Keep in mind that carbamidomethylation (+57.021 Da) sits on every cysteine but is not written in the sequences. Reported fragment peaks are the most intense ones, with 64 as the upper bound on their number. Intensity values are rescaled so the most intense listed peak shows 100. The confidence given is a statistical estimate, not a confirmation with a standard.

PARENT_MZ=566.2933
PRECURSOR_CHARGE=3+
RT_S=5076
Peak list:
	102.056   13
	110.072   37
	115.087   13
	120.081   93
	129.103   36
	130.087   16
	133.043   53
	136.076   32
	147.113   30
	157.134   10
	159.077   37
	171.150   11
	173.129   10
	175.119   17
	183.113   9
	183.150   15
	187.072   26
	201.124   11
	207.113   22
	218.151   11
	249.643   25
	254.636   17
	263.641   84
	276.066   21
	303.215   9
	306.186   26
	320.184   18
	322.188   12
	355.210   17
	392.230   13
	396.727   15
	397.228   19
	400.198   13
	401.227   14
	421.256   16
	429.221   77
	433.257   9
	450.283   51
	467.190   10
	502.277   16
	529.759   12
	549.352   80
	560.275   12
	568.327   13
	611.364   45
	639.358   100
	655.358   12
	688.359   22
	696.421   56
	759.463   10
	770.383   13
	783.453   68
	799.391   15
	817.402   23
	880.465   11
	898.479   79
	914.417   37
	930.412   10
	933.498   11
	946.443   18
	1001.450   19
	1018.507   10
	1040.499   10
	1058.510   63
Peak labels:
120.081,immonium F
129.103,y1-H2O
130.087,y1-NH3
133.043,immonium C(cam)
147.113,y1
254.636,b5-H2O++
263.641,b5++
276.066,int. CD
303.215,y2
320.184,b6++
392.230,y6++
400.198,b7++
401.227,a4
429.221,b4
433.257,y3-NH3
450.283,y3
529.759,y8++
549.352,y4
611.364,a6
639.358,b6
696.421,y5
783.453,y6
799.391,b7
880.465,y7-H2O
898.479,y7
914.417,b8
1001.450,b9
1040.499,y8-H2O
1058.510,y8
Proposed sequence: GRNTPLCDSFVFRK
Posterior probability: 0.99
Other possibilities: nothing close
Formula: C74H117N23O21S
Monoisotopic mass: 1695.8515 Da
Share of listed intensity explained: 66%
Bond coverage: 10 of 13
Measured neutral mass: 1695.858 Da
Residues whose order the peaks leave open: G1-T4

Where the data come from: Sample: Homo sapiens. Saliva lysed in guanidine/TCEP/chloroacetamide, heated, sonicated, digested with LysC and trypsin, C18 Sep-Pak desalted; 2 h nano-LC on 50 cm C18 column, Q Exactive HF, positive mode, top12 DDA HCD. Sample details: material: stimulated saliva; extract: LysC and trypsin digest; method: nano-LC C18 reversed phase, Q Exactive HF, top12 DDA HCD. The protein sample was treated with trypsin for digestion. Peptide fragmentation: HCD.